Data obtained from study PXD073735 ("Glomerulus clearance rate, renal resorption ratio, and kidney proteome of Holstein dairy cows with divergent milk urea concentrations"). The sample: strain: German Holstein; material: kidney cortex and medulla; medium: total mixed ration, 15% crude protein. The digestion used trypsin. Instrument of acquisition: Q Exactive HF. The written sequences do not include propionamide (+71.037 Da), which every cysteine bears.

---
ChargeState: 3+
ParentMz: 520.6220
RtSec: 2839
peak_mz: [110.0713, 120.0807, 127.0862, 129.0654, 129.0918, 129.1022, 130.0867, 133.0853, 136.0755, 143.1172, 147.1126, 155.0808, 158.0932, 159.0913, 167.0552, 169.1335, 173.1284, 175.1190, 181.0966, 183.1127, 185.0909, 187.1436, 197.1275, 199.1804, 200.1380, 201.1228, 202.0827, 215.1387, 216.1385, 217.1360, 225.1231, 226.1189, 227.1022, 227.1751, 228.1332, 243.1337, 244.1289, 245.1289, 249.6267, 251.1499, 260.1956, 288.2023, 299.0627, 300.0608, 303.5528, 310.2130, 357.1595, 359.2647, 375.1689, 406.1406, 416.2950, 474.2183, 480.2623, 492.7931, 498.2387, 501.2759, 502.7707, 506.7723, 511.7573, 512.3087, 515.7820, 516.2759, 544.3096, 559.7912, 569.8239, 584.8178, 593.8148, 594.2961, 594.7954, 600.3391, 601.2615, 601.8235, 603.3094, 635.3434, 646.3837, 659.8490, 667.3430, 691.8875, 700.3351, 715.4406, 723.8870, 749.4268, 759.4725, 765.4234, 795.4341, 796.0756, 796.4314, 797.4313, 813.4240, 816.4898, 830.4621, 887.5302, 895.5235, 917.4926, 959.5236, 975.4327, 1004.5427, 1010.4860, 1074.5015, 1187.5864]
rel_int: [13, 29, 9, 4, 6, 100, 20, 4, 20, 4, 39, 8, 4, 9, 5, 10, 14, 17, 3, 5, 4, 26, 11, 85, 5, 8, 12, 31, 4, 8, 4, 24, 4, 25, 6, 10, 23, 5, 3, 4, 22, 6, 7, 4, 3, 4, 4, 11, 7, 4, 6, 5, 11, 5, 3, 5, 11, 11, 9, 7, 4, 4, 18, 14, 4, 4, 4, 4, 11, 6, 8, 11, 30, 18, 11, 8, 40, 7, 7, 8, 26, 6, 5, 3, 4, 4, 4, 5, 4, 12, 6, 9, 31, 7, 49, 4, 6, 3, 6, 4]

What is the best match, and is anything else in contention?
ILMDKPEM[Oxidation]NIVLK
Posterior probability: 99%

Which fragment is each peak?
129.1022 → y1-18
130.0867 → y1-17
147.1126 → y1
199.1804 → a2
227.1751 → b2
260.1956 → y2
359.2647 → y3
375.1689 → int(MDK)
480.2623 → y8^2
512.3087 → y9-64^2
544.3096 → y9^2
569.8239 → y10-64^2
601.2615 → int(PEM[Oxidation]NI)
601.8235 → y10^2
635.3434 → y11-64^2
667.3430 → y11^2
691.8875 → y12-64^2
700.3351 → int(PEM[Oxidation]NIV)
723.8870 → y12^2
895.5235 → y8-64
959.5236 → y8
Apparently also in the isolation window: GPAGLSSALLR, charge 2, m/z 521.31; its peaks: b2 155.0808, y1 175.1190, b3 226.1189, y2 288.2023, y6 646.3837, y7 759.4725, y8 816.4898, y9 887.5302